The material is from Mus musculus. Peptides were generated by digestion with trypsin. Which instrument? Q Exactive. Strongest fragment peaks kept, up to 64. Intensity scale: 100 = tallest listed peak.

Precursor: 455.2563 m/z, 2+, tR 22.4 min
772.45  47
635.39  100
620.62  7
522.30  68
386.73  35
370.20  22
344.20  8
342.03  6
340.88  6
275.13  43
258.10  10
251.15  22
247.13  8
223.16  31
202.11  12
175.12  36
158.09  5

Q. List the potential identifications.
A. {"HHITFVR": "99%"}

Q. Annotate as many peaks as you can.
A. y1-NH3 at 158.09 | y1 at 175.12 | int(HI-CO) at 223.16 | a2 at 247.13 | int(HI) at 251.15 | b2 at 275.13 | b3-H2O at 370.20 | y6++ at 386.73 | y4 at 522.30 | y5 at 635.39 | y6 at 772.45

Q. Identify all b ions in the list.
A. b2.

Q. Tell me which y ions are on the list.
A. y1, y4, y5 and y6.